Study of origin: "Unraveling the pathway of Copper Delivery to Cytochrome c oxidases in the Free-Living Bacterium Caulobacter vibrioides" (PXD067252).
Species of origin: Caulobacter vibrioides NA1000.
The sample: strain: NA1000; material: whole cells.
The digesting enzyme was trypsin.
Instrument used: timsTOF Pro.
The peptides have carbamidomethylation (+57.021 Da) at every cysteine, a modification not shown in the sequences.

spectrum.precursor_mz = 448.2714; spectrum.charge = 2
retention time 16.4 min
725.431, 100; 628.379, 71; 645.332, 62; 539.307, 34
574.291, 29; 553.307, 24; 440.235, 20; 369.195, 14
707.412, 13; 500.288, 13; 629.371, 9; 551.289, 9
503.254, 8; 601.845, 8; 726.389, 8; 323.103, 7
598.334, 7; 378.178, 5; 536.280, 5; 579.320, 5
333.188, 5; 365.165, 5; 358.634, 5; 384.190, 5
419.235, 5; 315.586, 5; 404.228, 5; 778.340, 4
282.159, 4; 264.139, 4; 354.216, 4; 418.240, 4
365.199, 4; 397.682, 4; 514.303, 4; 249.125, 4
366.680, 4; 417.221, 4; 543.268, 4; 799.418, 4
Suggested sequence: AVPPIRDK
Reliability: 0.90
Mods: none
Bond coverage: 3 of 7
From protein: UvrABC system protein A (uvrA, A0A0H3CB72)
Stretches of unproven order: A1-V2, P4-I5, R6-K8
Identified fragments: {"y6-18^2": 354.216, "y3": 418.240, "y4-17": 514.303, "y5": 628.379, "y6-18": 707.412, "y6": 725.431}